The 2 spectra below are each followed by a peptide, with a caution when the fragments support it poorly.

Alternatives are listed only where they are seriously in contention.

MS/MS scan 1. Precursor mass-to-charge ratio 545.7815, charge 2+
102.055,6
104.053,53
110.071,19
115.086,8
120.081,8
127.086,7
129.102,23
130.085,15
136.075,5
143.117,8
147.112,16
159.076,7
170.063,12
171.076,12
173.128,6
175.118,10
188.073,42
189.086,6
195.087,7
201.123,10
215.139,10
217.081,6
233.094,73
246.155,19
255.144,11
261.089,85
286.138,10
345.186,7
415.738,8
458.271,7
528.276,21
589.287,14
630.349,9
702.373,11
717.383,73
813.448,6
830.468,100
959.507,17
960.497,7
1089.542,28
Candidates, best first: no confident match

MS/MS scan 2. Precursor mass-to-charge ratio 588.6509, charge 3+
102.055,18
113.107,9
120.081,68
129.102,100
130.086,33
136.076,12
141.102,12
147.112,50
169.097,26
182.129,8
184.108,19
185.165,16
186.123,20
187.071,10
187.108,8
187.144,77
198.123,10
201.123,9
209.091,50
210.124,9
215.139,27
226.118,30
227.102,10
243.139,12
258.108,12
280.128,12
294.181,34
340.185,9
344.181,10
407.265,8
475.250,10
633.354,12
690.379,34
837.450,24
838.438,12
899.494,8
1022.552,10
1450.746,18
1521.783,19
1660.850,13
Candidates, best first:
1. NKADALEK[Carbamidomethyl]FGPELFK	0.70
Peak annotations: 129.102 [y1-H2O], 120.081 [imm(F)], 147.112 [y1], 690.379 [y6], 294.181 [y2], 130.086 [y1-NH3], 226.118 [b2-NH3], 837.450 [y7], 1521.783 [y13], 102.055 [imm(E)], 1450.746 [y12], 258.108 [internal-ADA], 633.354 [y5], 1022.552 [y8], 340.185 [internal-PEL], 407.265 [y3]

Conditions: The sample material stems from Saccharomycopsis capsularis. Cleaved with trypsin. Which instrument? Q Exactive. Where isotope peaks gave a fragment's charge, it was converted to its singly charged m/z.